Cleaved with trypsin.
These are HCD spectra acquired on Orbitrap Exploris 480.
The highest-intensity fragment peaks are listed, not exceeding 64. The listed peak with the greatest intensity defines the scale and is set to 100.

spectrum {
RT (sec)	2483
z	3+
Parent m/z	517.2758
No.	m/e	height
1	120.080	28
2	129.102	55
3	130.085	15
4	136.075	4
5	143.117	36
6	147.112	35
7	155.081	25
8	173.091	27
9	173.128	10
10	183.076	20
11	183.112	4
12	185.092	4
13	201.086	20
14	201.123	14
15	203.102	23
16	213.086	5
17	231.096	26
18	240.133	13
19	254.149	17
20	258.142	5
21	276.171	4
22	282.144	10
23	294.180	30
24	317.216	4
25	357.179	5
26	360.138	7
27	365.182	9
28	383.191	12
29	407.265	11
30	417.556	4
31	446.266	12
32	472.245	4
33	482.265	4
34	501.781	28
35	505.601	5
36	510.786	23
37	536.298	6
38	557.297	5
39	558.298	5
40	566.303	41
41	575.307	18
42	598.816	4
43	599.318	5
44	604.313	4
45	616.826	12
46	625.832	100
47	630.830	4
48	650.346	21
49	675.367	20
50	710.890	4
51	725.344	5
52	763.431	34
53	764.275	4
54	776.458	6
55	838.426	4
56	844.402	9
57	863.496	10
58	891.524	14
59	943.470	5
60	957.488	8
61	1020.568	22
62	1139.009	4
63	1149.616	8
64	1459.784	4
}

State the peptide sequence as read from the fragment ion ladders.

The precursor, m/z 517.2758 with charge state 3+, has neutral mass 1548.806 Da.

y ions, from the C-terminus, starting at water plus a proton (19.018):
y1 147.112: +128.094 = K
y2 294.180: +147.068 = F
y3 407.265: +113.085 = L/I
y4 536.298: +129.033 = E
y5 650.346: +114.048 = N
y6 763.431: +113.085 = L/I
y7 891.524: +128.093 = K
y8 1020.568: +129.044 = E
y9 1149.616: +129.048 = E
Last y ion to MH+: 400.20 = an unresolved gap

Putting the steps together: <400.20>EEKLNELFK. This is not a full sequence. L stands for leucine or isoleucine, which have the same mass.

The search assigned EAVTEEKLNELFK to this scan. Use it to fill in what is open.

The gap of 400.20 is EAVT, calculated 400.196.
Peptide mass: 1548.804 Da (calculated).

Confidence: 99%
Peaks accounted for: Imm-F at 120.08 | y1-H2O at 129.10 | y1-NH3 at 130.09 | y1 at 147.11 | a2 at 173.09 | int VT-CO at 173.13 | b2-H2O at 183.08 | int VT-H2O at 183.11 | b2 at 201.09 | int VT at 201.12 | int TE-CO at 203.10 | int TE-H2O at 213.09 | int TE at 231.10 | int EK-H2O at 240.13 | int EK at 258.14 | y2-H2O at 276.17 | b3-H2O at 282.14 | y2 at 294.18 | int TEE at 360.14 | b4-H2O at 383.19 | y3 at 407.27 | y10+++ at 417.56 | y7++ at 446.27 | y8-H2O++ at 501.78 | y8++ at 510.79 | y4 at 536.30 | y9-H2O++ at 566.30 | y9++ at 575.31 | y10-H2O++ at 616.83 | y10++ at 625.83 | y5 at 650.35 | y11++ at 675.37 | y12++ at 710.89 | y6 at 763.43 | y7 at 891.52 | y8 at 1020.57 | y9 at 1149.62